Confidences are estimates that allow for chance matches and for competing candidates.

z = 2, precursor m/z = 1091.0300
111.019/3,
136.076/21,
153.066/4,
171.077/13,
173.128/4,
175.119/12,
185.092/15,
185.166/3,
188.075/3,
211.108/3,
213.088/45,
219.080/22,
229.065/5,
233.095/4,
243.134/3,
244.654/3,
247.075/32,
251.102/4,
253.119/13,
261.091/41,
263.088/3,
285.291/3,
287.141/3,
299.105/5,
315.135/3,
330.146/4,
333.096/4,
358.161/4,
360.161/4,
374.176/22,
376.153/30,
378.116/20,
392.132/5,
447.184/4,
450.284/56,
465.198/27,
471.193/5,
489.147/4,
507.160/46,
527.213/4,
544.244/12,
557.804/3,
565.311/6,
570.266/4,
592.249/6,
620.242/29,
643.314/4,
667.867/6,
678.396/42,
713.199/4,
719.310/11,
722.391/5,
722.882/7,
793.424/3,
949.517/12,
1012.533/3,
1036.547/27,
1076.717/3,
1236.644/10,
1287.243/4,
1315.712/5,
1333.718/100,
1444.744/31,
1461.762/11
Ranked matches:
* DMMELVQPSISGVDLDKFR via the M+1 peak | 0.80
* DMMELVQ(+0.98)PSISGVDLDKFR | 0.05
Protein: Secretagogin (SCGN, O76038)
Location: 228-246
What each peak is (first sequence):
m/z 175.119: y1
m/z 450.284: y3
m/z 565.311: y4
m/z 678.396: y5
m/z 793.424: y6
m/z 949.517: y8
m/z 1036.547: y9
m/z 1333.718: y12
m/z 1461.762: y13
m/z 247.075: b2
m/z 378.116: b3
m/z 507.160: b4
m/z 620.242: b5
m/z 719.310: b6
m/z 1315.712: y12-H2O
m/z 1444.744: y13-NH3
m/z 722.391: y13-H2O++
m/z 722.882: y13-NH3++
m/z 229.065: b2-H2O
m/z 489.147: b4-H2O
m/z 219.080: a2
m/z 592.249: a5
m/z 185.092: int. PS
m/z 233.095: int. ME-CO
m/z 243.134: int. EL
m/z 261.091: int. ME
m/z 263.088: int. MM
m/z 374.176: int. MEL
m/z 392.132: int. MME

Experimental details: The sample material stems from Homo sapiens. For digestion, trypsin was used. Fragmentation by HCD.